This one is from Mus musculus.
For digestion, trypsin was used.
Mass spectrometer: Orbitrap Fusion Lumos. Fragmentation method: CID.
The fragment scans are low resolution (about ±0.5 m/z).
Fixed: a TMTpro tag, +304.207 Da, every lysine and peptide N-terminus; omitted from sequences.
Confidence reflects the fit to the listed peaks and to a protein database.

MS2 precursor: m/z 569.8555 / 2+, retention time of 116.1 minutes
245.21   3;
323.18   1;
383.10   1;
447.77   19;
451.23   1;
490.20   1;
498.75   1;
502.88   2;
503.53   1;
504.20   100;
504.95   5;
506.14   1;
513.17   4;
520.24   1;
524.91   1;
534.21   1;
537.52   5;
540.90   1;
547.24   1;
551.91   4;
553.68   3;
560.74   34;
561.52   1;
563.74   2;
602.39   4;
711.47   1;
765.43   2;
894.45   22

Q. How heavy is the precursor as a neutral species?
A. It is 1137.696 Da, since (m/z − 1.00728) × 2 gives that value.

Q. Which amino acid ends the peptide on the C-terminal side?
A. Leucine or isoleucine, L/I.

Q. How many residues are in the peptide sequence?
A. Peptide length = 7 residues.

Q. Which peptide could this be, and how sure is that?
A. IAIYELL (90%)

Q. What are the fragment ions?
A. y2 = 245.21 | p-H2O++ = 560.74 | b3 = 602.39 | b4 = 765.43 | b5 = 894.45

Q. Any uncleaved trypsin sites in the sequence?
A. None were missed.

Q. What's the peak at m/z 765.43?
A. m/z 765.43 is identified as b4, representing the first 4 residues (IAIY), charge 1+.

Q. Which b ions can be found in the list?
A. b3, b4 and b5.